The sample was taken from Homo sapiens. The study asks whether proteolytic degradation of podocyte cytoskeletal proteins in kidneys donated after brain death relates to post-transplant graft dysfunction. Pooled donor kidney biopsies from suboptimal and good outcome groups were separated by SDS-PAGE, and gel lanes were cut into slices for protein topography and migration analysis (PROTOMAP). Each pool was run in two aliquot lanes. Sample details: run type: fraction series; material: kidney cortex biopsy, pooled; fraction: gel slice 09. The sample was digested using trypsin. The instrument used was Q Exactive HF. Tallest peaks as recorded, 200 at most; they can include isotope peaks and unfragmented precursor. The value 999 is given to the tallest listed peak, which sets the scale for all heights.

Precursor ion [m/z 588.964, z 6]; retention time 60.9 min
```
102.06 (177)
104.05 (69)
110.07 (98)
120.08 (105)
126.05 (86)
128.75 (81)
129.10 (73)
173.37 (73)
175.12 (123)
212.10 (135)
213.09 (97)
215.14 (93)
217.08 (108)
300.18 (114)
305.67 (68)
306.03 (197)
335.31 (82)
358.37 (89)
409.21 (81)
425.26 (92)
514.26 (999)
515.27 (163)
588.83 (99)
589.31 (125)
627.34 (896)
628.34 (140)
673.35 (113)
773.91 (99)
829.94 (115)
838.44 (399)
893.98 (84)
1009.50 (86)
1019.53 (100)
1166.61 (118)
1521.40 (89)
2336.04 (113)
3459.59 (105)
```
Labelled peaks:
102.06	imm. E
110.07	imm. H
120.08	imm. F
175.12	y1+
212.10	internal PN
215.14	internal TL
217.08	internal ES
425.26	y3+
514.26	b4+
515.27	b4+ 13C
627.34	b5+
829.94	y13++
838.44	b7+
893.98	y14++
1019.53	y8+
1166.61	y9+
Proposed sequence: IREDLPNLESSEETEQINKHFHNTLEHLR
Match confidence: 90%
Calculated mass: 3527.7393 Da
Backbone bonds with an ion: 9 of 28
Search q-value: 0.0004
From protein: Vacuolar protein sorting-associated protein 35 (VPS35, Q96QK1)
Position in protein: 750-778
Organism: Homo sapiens
Precursor neutral mass: 3527.740 Da